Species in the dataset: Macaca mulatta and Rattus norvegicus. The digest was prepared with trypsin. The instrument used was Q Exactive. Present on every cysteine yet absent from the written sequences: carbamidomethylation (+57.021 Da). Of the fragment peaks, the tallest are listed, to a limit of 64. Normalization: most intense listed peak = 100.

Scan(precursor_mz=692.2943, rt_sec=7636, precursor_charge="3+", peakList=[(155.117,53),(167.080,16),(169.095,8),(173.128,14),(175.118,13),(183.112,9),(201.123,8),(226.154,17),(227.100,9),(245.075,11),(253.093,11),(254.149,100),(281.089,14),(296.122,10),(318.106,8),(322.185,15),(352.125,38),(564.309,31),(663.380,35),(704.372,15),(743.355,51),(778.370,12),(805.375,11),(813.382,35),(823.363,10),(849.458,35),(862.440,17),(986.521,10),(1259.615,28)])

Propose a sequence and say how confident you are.
S[+79.9663]LAAS[+79.9663]PEGSEHWVFIER (0.99)

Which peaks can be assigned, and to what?
mz,ion
254.149,b3-H3PO4
743.355,y12++
352.125,b3
663.380,y5
849.458,y6
813.382,y14-H3PO4++
564.309,y4
1259.615,y10
281.089,b2
175.118,y1
253.093,a2
986.521,y7
227.100,int PE
183.112,b2-H3PO4

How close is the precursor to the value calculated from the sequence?
The mass error is +0.6 ppm, as the calculated m/z is 692.2939.

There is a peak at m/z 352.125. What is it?
For m/z 352.125, the assignment is b3: the first 3 residues (SLA), charge 1+.